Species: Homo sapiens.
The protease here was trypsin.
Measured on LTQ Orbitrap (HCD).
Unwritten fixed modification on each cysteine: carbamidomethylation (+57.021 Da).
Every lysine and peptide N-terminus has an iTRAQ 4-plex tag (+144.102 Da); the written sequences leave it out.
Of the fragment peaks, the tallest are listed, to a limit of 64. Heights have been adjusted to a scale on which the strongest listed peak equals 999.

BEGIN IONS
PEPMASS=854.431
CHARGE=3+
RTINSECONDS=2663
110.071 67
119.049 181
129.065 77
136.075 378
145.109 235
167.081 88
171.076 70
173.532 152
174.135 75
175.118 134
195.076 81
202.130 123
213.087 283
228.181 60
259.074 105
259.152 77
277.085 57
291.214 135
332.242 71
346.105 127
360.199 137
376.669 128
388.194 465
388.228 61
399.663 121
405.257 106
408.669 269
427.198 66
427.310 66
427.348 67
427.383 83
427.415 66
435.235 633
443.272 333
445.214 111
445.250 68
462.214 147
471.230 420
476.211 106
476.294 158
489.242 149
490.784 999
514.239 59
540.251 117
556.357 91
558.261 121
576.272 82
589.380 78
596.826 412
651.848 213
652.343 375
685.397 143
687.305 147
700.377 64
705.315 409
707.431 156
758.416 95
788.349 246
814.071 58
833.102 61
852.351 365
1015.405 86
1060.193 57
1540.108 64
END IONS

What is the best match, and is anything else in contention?
GGETSEM[Oxidation]YLIQPDSSVKPYR
Confidence: 99%
Close rivals: nothing close

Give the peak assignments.
175.118 y1+, 435.235 y3+, 707.431 y4+, 490.784 y7++, 596.826 y9++, 202.130 b1+, 259.152 b2+, 388.194 b3+, 489.242 b4+, 576.272 b5+, 705.315 b6+, 852.351 b7+, 1015.405 b8+, 651.848 y10-H2O++, 652.343 y10-NH3++, 471.230 b4-H2O+, 558.261 b5-H2O+, 687.305 b6-H2O+, 788.349 b7-CH4SO+, 174.135 a1+, 360.199 a3+, 833.102 precursor-CH4SO+++, 213.087 internal PD, 259.074 internal EM[Oxidation]-H2O, 277.085 internal EM[Oxidation], 556.357 internal SVKP, 758.416 internal PDSSVK, 136.075 imm(Y), 145.109 cleaved tag

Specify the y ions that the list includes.
y1, y3, y4, y7 and y9.

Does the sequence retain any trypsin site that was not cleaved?
No missed cleavages.

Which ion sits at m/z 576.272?
m/z 576.272: b5+, the first 5 residues (GGETS), charge 1+.